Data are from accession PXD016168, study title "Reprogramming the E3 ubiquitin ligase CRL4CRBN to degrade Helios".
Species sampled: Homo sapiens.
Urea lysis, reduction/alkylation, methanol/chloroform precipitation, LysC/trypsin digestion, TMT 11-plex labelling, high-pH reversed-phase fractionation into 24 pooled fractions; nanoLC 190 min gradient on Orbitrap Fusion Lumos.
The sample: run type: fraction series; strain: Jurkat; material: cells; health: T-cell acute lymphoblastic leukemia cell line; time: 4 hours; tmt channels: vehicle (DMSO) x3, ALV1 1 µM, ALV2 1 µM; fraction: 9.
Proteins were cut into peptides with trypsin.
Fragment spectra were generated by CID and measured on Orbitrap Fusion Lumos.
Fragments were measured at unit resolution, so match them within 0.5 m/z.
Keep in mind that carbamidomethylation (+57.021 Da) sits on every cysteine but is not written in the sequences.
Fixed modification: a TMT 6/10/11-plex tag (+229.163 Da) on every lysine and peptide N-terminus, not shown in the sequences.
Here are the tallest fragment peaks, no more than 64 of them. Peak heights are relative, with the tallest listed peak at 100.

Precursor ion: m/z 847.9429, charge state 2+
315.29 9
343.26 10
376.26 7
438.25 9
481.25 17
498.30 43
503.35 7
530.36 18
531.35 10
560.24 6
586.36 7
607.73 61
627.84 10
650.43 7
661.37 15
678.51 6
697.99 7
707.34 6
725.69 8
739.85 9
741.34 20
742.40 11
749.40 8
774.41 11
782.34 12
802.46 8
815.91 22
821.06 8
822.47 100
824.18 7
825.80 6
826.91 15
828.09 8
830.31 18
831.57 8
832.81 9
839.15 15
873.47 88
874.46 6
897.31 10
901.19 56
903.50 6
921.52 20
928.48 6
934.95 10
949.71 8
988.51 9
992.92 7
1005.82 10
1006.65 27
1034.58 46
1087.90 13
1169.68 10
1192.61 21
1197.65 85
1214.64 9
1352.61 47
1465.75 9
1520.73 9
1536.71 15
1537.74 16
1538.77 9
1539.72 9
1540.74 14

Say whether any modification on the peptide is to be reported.
None to report.

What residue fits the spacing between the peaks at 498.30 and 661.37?
The spacing comes out at 163.07. That corresponds to tyrosine (Y), residue mass 163.06.

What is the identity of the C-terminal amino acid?
Arginine (R)

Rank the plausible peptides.
  ICGFDVLYPPER: 0.99

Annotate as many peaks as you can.
315.29 → a1
343.26 → b1
481.25 → y4-NH3
498.30 → y4
503.35 → b2
560.24 → b3
661.37 → y5
707.34 → b4
774.41 → y6
822.47 → b5
839.15 → prec-H2O++
873.47 → y7
874.46 → y7 M+1
903.50 → b6-H2O
921.52 → b6
988.51 → y8
1034.58 → b7
1169.68 → a8
1192.61 → y10
1197.65 → b8
1352.61 → y11
1520.73 → b11

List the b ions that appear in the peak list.
b1, b2, b3, b4, b5, b6, b7, b8 and b11.